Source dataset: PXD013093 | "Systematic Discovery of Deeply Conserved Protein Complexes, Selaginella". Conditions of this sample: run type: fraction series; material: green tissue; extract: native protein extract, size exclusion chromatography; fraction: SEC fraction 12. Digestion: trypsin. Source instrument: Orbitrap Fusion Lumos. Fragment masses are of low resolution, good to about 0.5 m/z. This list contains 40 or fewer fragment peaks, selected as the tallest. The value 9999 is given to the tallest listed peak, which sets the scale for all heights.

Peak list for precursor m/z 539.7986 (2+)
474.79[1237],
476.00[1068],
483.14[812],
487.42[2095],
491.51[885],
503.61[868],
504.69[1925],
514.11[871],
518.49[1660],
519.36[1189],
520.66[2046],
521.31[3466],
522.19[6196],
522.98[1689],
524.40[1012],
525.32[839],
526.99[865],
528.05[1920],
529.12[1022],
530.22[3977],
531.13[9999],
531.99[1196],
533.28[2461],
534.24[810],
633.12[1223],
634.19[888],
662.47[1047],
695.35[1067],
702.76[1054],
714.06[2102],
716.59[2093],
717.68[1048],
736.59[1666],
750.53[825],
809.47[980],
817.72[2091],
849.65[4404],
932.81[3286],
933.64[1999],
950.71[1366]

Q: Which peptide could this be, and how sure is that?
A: {"IRFEGLTDK": 0.99}

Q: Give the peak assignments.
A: 531.13 precursor-H2O++ | 533.28 y5 | 534.24 y5 M+1 | 662.47 y6 | 716.59 b6 | 717.68 b6 M+1 | 809.47 y7 | 817.72 b7 | 932.81 b8 | 933.64 b8 M+1